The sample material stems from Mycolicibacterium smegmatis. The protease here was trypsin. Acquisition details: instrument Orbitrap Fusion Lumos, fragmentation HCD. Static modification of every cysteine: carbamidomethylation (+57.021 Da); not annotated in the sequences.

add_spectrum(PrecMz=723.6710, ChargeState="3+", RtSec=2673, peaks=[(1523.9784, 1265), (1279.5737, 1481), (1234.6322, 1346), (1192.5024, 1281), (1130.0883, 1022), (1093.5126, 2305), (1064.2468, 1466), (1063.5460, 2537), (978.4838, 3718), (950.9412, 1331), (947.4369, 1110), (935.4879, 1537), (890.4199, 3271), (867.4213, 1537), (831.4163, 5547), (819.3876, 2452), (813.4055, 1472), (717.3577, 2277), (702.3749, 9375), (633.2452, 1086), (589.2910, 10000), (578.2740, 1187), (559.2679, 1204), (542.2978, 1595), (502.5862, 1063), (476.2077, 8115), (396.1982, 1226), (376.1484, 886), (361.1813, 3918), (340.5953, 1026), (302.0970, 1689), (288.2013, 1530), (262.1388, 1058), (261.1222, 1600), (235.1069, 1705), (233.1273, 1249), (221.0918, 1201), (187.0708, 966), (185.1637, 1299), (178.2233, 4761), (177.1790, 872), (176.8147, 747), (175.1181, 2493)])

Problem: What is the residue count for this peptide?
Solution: Length: 19 residues.

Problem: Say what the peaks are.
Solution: y1 (175.1181), internal GE (187.0708), internal PY-CO (233.1273), internal YA (235.1069), internal PY (261.1222), internal GED (302.0970), y3 (361.1813), internal DPY (376.1484), y4 (476.2077), b5 (559.2679), y5 (589.2910), internal PYAGED (633.2452), y6 (702.3749), y7-H2O (813.4055), b7 (819.3876), y7 (831.4163), b8 (890.4199), b9 (947.4369), y8 (978.4838), y9 (1093.5126), y11 (1279.5737)

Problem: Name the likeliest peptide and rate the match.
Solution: VSKEDPYAGEDFELLDADR (secure, 99%)